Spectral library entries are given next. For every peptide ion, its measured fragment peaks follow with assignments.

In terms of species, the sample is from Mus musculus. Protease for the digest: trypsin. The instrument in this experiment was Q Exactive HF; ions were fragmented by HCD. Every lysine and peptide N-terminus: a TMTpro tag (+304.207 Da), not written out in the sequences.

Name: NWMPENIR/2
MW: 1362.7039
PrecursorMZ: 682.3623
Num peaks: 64
104.053 7 Imm-M
110.072 32
112.087 7 Imm-R-NH3
115.087 5
116.071 6
120.081 7
136.076 10
158.093 13 y1-NH3
159.092 7 Imm-W
175.119 69 y1
199.108 8
200.140 7
227.103 18
228.135 6
230.171 26
233.181 7
271.177 6 y2-NH3
288.203 13 y2
305.215 24 intact tag
330.694 5
341.146 35 int PEN
385.220 20 y3-NH3
388.288 7
391.263 6 a1
402.247 38 y3
418.298 10
419.258 34 b1
426.235 14
451.321 26
454.230 19 int PENI
548.376 5
568.310 8
577.343 21 a2
593.307 5
594.290 7
605.339 42 b2
611.317 37 y5-NH3
628.343 47 y5
645.427 5
673.847 9 parent-NH3++
708.385 12 a3
736.380 46 b3
742.355 7 y6-NH3
759.384 22 y6
844.456 5
945.463 21 y7
962.475 7 b5
1042.481 7
1059.507 11
1076.521 8 b6
1134.551 12
1185.553 13
1188.561 7
1189.564 13
1190.564 15
1191.571 21
1201.577 15
1202.578 49
1203.577 51
1206.588 76
1207.591 87
1208.597 100
1234.583 5
1236.589 5
Certainty: 99%

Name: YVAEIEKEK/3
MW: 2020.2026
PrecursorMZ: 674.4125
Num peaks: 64
110.072 77
120.081 48
136.076 16 Imm-Y
156.077 78
173.150 11
175.119 24
213.088 25
221.129 10
230.171 98
232.178 12
233.181 14
248.194 10
262.151 17
285.135 11
303.146 28
305.215 85 intact tag
376.252 20
388.288 44
440.284 32 a1
451.321 73 y1
463.285 18
468.279 100 b1
506.327 32
506.838 14 y3++
515.226 25
532.307 14
539.353 15 a2
562.354 22 y2-H2O
567.348 49 b2
580.364 28 y2
587.317 10
598.284 24
638.387 33 b3
645.392 10
656.396 10
721.435 10 b7++
727.946 14 y7++
736.432 10
739.433 10 a4
767.429 66 b4
777.476 11 y8++
794.960 11
855.541 10
857.548 19
880.511 34 b5
896.530 15
930.049 11
930.548 15
932.548 35
933.050 68
933.553 86
986.596 13
1009.557 25 b6
1012.670 13 y3
1298.751 10
1299.758 13
1415.780 12
1454.872 10 y7
1636.933 13
1698.942 10
1700.933 11
1706.959 39
1708.969 35
1710.980 66
Certainty: 99%

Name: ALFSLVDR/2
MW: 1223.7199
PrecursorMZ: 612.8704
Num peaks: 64
101.072 2
102.056 7
110.072 34
112.088 7 Imm-R-NH3
115.087 2
116.071 7
120.081 14 Imm-F
136.076 10
157.109 2 y1-H2O
158.093 10 y1-NH3
175.120 100 y1
201.124 2
230.171 9
232.178 2
233.181 3
273.120 7 y2-NH3
281.680 2
290.147 7 y2
302.833 6
305.215 17 intact tag
330.182 6
348.257 3 a1
353.218 3
355.199 2
355.496 2
376.252 16 b1
376.288 3
388.290 2
404.284 11
418.301 3
420.242 2
434.258 2
451.321 14
461.306 2
463.285 6
475.320 11
489.337 12 b2
502.301 5 y4
566.351 2
567.352 2
580.287 2
589.333 5 y5
603.863 3 parent-H2O++
618.385 2
636.407 12 b3
666.417 2
705.430 10 b4-H2O
723.440 26 b4
736.401 7 y6
752.393 3
836.524 11 b5
849.485 5 y7
895.502 3
995.568 8
1045.578 3
1046.568 6
1049.582 7
1052.593 6
1062.599 36
1063.595 47
1066.604 33
1067.603 58
1069.613 32
1091.589 2
Certainty: 99%

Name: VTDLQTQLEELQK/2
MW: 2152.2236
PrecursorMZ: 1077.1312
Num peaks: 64
110.072 4
173.150 4
216.098 4
230.171 67
232.178 4
233.181 11
248.194 4
305.215 56 intact tag
356.218 4
376.289 14 a1
388.289 16
390.304 26
392.247 14
404.283 29 b1
418.299 64
451.321 100 y1
491.316 11
531.384 36
562.354 17 y2-NH3
579.380 42 y2
620.359 40 b3
638.386 9
660.427 72
692.465 38 y3
732.504 5
733.443 23 b4
759.496 33
803.496 4 y4-H2O
821.508 24 y4
838.502 4
861.503 16 b5
879.550 4
887.555 29
950.549 27 y5
956.575 4
974.588 11
991.612 4
1042.613 4
1049.619 5
1050.619 10
1063.632 5 y6
1067.625 11
1072.596 4 b7-H2O
1084.633 10
1090.608 11 b7
1102.646 12
1201.710 10
1202.715 13
1203.693 5 b8
1264.708 10
1265.715 11
1292.740 11 y8
1331.760 10
1332.737 9 b9
1393.771 4
1424.854 4
1424.941 4
1459.795 5
1460.797 13
1492.846 4
1573.887 5
1992.114 9
1995.120 10
1996.130 19
Certainty: 90%